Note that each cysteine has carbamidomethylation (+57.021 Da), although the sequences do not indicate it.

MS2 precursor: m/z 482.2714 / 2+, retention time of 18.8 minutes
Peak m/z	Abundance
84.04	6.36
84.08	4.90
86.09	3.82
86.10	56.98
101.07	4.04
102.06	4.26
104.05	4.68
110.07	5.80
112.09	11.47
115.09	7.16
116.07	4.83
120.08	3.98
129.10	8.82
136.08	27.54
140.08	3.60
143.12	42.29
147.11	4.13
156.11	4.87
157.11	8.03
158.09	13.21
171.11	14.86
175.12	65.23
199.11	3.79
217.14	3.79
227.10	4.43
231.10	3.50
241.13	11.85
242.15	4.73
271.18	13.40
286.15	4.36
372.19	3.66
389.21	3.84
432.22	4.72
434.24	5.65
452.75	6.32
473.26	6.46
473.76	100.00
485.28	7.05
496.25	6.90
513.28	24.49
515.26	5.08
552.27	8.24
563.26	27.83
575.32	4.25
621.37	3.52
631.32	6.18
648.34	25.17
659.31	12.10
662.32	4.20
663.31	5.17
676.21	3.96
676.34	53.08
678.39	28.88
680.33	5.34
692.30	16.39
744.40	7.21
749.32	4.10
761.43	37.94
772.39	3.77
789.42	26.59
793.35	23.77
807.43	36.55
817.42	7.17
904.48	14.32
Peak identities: 84.04 = Imm-E-H2O, 86.10 = Imm-L/I, 102.06 = Imm-E, 112.09 = Imm-R-NH3, 136.08 = Imm-Y, 143.12 = internal GL-CO, 157.11 = y1-H2O, 158.09 = y1-NH3, 171.11 = internal GL, 175.12 = y1, 271.18 = y2-NH3, 286.15 = b2, 434.24 = y3-NH3, 473.26 = prec-H2O²⁺, 473.76 = prec-NH3²⁺, 485.28 = a5, 496.25 = b5-NH3, 513.28 = b5, 621.37 = y5, 648.34 = a6, 659.31 = b6-NH3, 676.34 = b6, 678.39 = y6, 761.43 = a7, 772.39 = b7-NH3, 789.42 = b7, 807.43 = y7
Matches:
  REGGLYLR (almost certain)
Chemical formula: C42H70N14O12
Monoisotopic mass: 962.5298 Da
Mass error: -1.6 ppm
Bond coverage: 6 of 7
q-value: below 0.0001
Precursor neutral mass: 962.528 Da
Residues whose order the peaks leave open: G4-L5

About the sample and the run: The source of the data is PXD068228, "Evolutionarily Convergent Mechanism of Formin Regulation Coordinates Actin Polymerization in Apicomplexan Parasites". Taxon: Toxoplasma gondii ME49. Sample conditions: strain: ME49; extract: in-gel tryptic digest. Digested with trypsin. MS used: Orbitrap Eclipse.